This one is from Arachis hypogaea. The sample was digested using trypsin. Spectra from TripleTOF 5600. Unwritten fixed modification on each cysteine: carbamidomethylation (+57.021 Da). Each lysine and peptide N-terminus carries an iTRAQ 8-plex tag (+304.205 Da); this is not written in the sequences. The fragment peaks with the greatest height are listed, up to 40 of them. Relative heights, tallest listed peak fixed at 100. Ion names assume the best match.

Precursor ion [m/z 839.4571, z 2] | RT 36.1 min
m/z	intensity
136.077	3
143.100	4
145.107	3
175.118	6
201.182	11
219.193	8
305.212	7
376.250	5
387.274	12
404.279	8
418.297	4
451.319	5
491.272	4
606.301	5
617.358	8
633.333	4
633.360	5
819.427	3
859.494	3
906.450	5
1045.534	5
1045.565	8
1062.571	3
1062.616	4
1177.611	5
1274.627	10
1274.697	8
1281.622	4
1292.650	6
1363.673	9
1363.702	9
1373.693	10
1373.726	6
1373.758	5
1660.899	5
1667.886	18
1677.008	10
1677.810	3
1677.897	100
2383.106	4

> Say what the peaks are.
y1 +R = 175.12, y3 +IV = 387.27, y5 +TE = 617.36, y7 +LE = 859.49, y8 +W = 1045.57, y10 +ND = 1274.63, b1 +V = 404.28, b4 +NDW = 819.43, p = 1677.90, tag ion = 305.21

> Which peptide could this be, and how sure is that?
VNDWLETEIVR 0.99

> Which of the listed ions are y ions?
y1, y3, y5, y7, y8 and y10.

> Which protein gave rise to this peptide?
Zinc finger CCCH domain-containing protein (Ahy_A07g035430, A0A445CDX6), residues 923 to 933; number of other genes with the same peptide: 1.

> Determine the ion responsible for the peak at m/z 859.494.
You are looking at y7 at m/z 859.494, which corresponds to the last 7 residues (LETEIVR), charge 1+.